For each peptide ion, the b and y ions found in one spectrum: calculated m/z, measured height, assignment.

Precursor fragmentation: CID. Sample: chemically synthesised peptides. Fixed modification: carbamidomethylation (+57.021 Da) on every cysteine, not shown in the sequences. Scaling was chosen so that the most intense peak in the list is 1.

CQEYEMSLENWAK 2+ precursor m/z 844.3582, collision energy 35
289.096 = 0.201 (b2)
380.703 = 0.003 (y6^2+)
404.229 = 0.189 (y3)
418.139 = 0.436 (b3)
424.219 = 0.029 (y7^2+)
489.739 = 0.006 (y8^2+)
518.272 = 0.433 (y4)
554.261 = 0.021 (y9^2+)
581.202 = 0.238 (b4)
647.315 = 0.596 (y5)
700.314 = 0.014 (y11^2+)
710.245 = 0.329 (b5)
760.399 = 0.391 (y6)
764.343 = 0.033 (y12^2+)
841.286 = 0.001 (b6)
847.431 = 0.021 (y7)
928.318 = 0.112 (b7)
978.471 = 1.000 (y8)
1041.402 = 0.123 (b8)
1107.514 = 0.877 (y9)
1170.444 = 0.165 (b9)
1270.577 = 0.670 (y10)
1284.487 = 0.087 (b10)
1399.620 = 0.627 (y11)
1470.566 = 0.096 (b11)
1527.678 = 0.001 (y12)
1541.604 = 0.082 (b12)

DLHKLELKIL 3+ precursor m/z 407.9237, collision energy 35
132.102 = 0.116 (y1)
187.144 = 0.054 (y3^2+)
229.118 = 0.117 (b2)
245.186 = 0.086 (y2)
247.640 = 0.006 (b4^2+)
304.182 = 0.033 (b5^2+)
308.207 = 0.012 (y5^2+)
364.749 = 0.069 (y6^2+)
366.177 = 0.056 (b3)
368.703 = 0.024 (b6^2+)
373.281 = 0.125 (y3)
425.245 = 0.013 (b7^2+)
428.797 = 0.101 (y7^2+)
486.365 = 0.108 (y4)
489.293 = 0.105 (b8^2+)
494.272 = 0.032 (b4)
497.326 = 1.000 (y8^2+)
545.835 = 0.113 (b9^2+)
607.356 = 0.009 (b5)
615.408 = 0.097 (y5)
728.492 = 0.061 (y6)
736.399 = 0.009 (b6)
849.483 = 0.015 (b7)
856.587 = 0.007 (y7)
977.578 = 0.002 (b8)

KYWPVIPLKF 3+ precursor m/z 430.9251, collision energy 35
166.086 = 0.024 (y1)
239.626 = 0.001 (b3^2+)
252.663 = 0.402 (y4^2+)
288.152 = 0.029 (b4^2+)
294.181 = 0.005 (y2)
309.205 = 0.110 (y5^2+)
337.687 = 0.179 (b5^2+)
394.229 = 0.725 (b6^2+)
407.265 = 0.030 (y3)
442.755 = 0.004 (b7^2+)
478.245 = 0.005 (b3)
499.297 = 0.005 (b8^2+)
500.305 = 0.002 (y8^2+)
504.318 = 1.000 (y4)
563.345 = 0.018 (b9^2+)
575.298 = 0.043 (b4)
581.837 = 0.006 (y9^2+)
617.402 = 0.125 (y5)
674.366 = 0.489 (b5)
716.471 = 0.003 (y6)
787.450 = 0.128 (b6)
813.523 = 0.001 (y7)
997.587 = 0.001 (b8)

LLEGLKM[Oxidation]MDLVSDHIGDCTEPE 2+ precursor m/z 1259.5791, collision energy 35
374.156 = 0.029 (y3)
413.239 = 0.042 (b4)
475.203 = 0.011 (y4)
526.324 = 0.147 (b5)
630.246 = 0.029 (y11^2+)
630.341 = 0.029 (b11^2+)
635.234 = 0.113 (y5)
654.419 = 0.149 (b6)
673.857 = 0.021 (b12^2+)
679.780 = 0.049 (y12^2+)
731.370 = 0.058 (b13^2+)
736.322 = 0.070 (y13^2+)
750.261 = 0.062 (y6)
793.836 = 0.064 (y14^2+)
799.899 = 0.145 (b14^2+)
801.454 = 0.141 (b7)
807.283 = 0.082 (y7)
856.442 = 0.234 (b15^2+)
859.356 = 0.044 (y15^2+)
884.952 = 0.105 (b16^2+)
920.367 = 0.156 (y8)
932.494 = 0.145 (b8)
932.874 = 0.145 (y16^2+)
942.466 = 0.289 (b17^2+)
996.921 = 0.223 (y17^2+)
1022.481 = 0.227 (b18^2+)
1047.521 = 0.894 (b9)
1053.463 = 0.104 (y18^2+)
1057.426 = 1.000 (y9)
1073.005 = 0.234 (b19^2+)
1081.974 = 0.366 (y19^2+)
1160.605 = 0.270 (b10)
1172.452 = 0.236 (y10)
1186.053 = 0.182 (b21^2+)
1203.037 = 0.131 (y21^2+)
1346.706 = 0.111 (b12)
1358.553 = 0.334 (y12)
1461.733 = 0.519 (b13)
1471.637 = 0.934 (y13)
1586.664 = 0.252 (y14)
1598.792 = 0.298 (b14)
1711.876 = 0.568 (b15)
1717.704 = 0.182 (y15)
1768.897 = 0.097 (b16)
1864.740 = 0.142 (y16)
1883.924 = 0.326 (b17)
1992.835 = 0.072 (y17)

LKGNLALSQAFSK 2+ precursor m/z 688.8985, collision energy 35
234.145 = 0.078 (y2)
242.186 = 0.115 (b2)
299.190 = 0.026 (b6^2+)
299.208 = 0.026 (b3)
334.174 = 0.004 (y6^2+)
381.213 = 0.103 (y3)
390.716 = 0.003 (y7^2+)
399.248 = 0.008 (b8^2+)
413.251 = 0.069 (b4)
426.235 = 0.007 (y8^2+)
452.250 = 0.154 (y4)
463.277 = 0.004 (b9^2+)
526.335 = 0.165 (b5)
568.309 = 0.007 (y11^2+)
572.330 = 0.004 (b11^2+)
580.309 = 0.181 (y5)
597.372 = 0.179 (b6)
615.846 = 0.027 (b12^2+)
632.356 = 0.443 (y12^2+)
667.341 = 0.543 (y6)
710.456 = 0.201 (b7)
780.425 = 0.485 (y7)
797.488 = 0.052 (b8)
851.462 = 0.731 (y8)
925.547 = 0.068 (b9)
964.546 = 0.184 (y9)
996.584 = 0.089 (b10)
1078.589 = 0.119 (y10)
1135.611 = 1.000 (y11)
1143.652 = 0.162 (b11)
1230.684 = 0.083 (b12)
1263.706 = 0.001 (y12)

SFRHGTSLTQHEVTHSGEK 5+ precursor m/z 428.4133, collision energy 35
147.113 = 0.085 (y1)
167.092 = 0.003 (y3^2+)
176.761 = 0.002 (b4^3+)
186.427 = 0.020 (y5^3+)
196.108 = 0.004 (b3^2+)
210.608 = 0.095 (y4^2+)
220.110 = 0.003 (y6^3+)
229.450 = 0.036 (b6^3+)
235.108 = 0.054 (b2)
253.133 = 0.005 (y7^3+)
264.638 = 0.224 (b4^2+)
276.155 = 0.016 (y2)
279.138 = 0.085 (y5^2+)
293.148 = 0.099 (b5^2+)
296.147 = 0.006 (y8^3+)
296.156 = 0.006 (b8^3+)
329.661 = 0.059 (y6^2+)
333.177 = 0.125 (y3)
341.833 = 0.228 (y9^3+)
343.672 = 0.156 (b6^2+)
379.196 = 0.275 (y7^2+)
384.520 = 0.065 (y10^3+)
387.188 = 0.086 (b7^2+)
391.209 = 0.096 (b3)
418.202 = 0.946 (y11^3+)
418.211 = 0.946 (b11^3+)
420.209 = 1.000 (y4)
443.717 = 0.258 (y8^2+)
443.730 = 0.258 (b8^2+)
455.897 = 0.057 (y12^3+)
494.248 = 0.886 (b13^3+)
494.254 = 0.886 (b9^2+)
512.246 = 0.556 (y9^2+)
518.590 = 0.053 (y14^3+)
528.268 = 0.336 (b4)
537.597 = 0.070 (y15^3+)
557.268 = 0.088 (y5)
558.283 = 0.185 (b10^2+)
573.617 = 0.065 (b15^3+)
576.276 = 0.034 (y10^2+)
583.283 = 0.085 (y16^3+)
585.289 = 0.032 (b5)
602.627 = 0.019 (b16^3+)
621.635 = 0.015 (b17^3+)
626.799 = 0.117 (y11^2+)
626.813 = 0.117 (b11^2+)
635.317 = 0.011 (y17^3+)
658.315 = 0.061 (y6)
664.649 = 0.009 (b18^3+)
683.341 = 0.072 (y12^2+)
684.340 = 0.010 (y18^3+)
686.337 = 0.034 (b6)
691.334 = 0.035 (b12^2+)
726.857 = 0.057 (y13^2+)
757.384 = 0.018 (y7)
773.369 = 0.007 (b7)
777.381 = 0.002 (y14^2+)
791.392 = 0.024 (b14^2+)
805.892 = 0.005 (y15^2+)
874.422 = 0.004 (y16^2+)
886.427 = 0.015 (y8)
886.453 = 0.015 (b8)
952.472 = 0.001 (y17^2+)
987.501 = 0.004 (b9)

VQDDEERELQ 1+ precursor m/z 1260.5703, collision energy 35
389.203 = 0.005 (y3)
458.188 = 0.002 (b4)
545.304 = 0.220 (y4)
587.231 = 0.006 (b5)
674.347 = 0.386 (y5)
716.273 = 0.018 (b6)
803.389 = 0.800 (y6)
872.374 = 0.191 (b7)
918.416 = 1.000 (y7)
1001.417 = 0.231 (b8)
1033.443 = 0.138 (y8)
1114.501 = 0.440 (b9)
1161.502 = 0.009 (y9)

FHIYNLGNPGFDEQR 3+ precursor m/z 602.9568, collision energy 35
175.119 = 0.002 (y1)
199.613 = 0.002 (b3^2+)
274.127 = 0.003 (y4^2+)
281.145 = 0.001 (b4^2+)
285.135 = 0.028 (b2)
303.178 = 0.023 (y2)
347.661 = 0.010 (y5^2+)
376.172 = 0.003 (y6^2+)
394.708 = 0.021 (b6^2+)
398.219 = 0.016 (b3)
423.219 = 0.033 (b7^2+)
424.698 = 1.000 (y7^2+)
432.220 = 0.027 (y3)
480.240 = 0.237 (b8^2+)
481.720 = 0.117 (y8^2+)
510.231 = 0.041 (y9^2+)
528.767 = 0.048 (b9^2+)
547.247 = 0.103 (y4)
557.277 = 0.105 (b10^2+)
561.282 = 0.029 (b4)
566.773 = 0.019 (y10^2+)
623.794 = 0.008 (y11^2+)
630.812 = 0.107 (b11^2+)
675.325 = 0.030 (b5)
688.325 = 0.018 (b12^2+)
694.315 = 0.106 (y5)
751.337 = 0.073 (y6)
752.846 = 0.038 (b13^2+)
788.409 = 0.068 (b6)
816.876 = 0.027 (b14^2+)
830.397 = 0.016 (y14^2+)
845.430 = 0.073 (b7)
848.390 = 0.348 (y7)
959.473 = 0.345 (b8)
962.433 = 0.022 (y8)
1019.454 = 0.010 (y9)
1113.548 = 0.007 (b10)
1246.581 = 0.001 (y11)
1260.616 = 0.001 (b11)
1504.686 = 0.001 (b13)

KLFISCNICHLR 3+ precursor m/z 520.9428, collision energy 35
175.119 = 0.030 (y1)
195.131 = 0.003 (b3^2+)
213.135 = 0.017 (y3^2+)
242.186 = 0.036 (b2)
288.203 = 0.063 (y2)
293.150 = 0.022 (y4^2+)
349.692 = 0.028 (y5^2+)
375.204 = 0.009 (b6^2+)
389.255 = 0.030 (b3)
406.713 = 0.031 (y6^2+)
425.262 = 0.124 (y3)
432.226 = 0.014 (b7^2+)
486.729 = 0.044 (y7^2+)
488.768 = 0.069 (b8^2+)
502.339 = 0.162 (b4)
530.245 = 0.139 (y8^2+)
585.293 = 0.384 (y4)
586.787 = 0.236 (y9^2+)
589.371 = 0.023 (b5)
637.313 = 0.036 (b10^2+)
660.321 = 0.933 (y10^2+)
693.855 = 0.042 (b11^2+)
698.377 = 0.060 (y5)
716.863 = 1.000 (y11^2+)
749.401 = 0.033 (b6)
812.420 = 0.044 (y6)
863.444 = 0.095 (b7)
972.450 = 0.013 (y7)
976.528 = 0.022 (b8)
1059.482 = 0.043 (y8)
1136.559 = 0.006 (b9)
1172.566 = 0.005 (y9)
1319.635 = 0.001 (y10)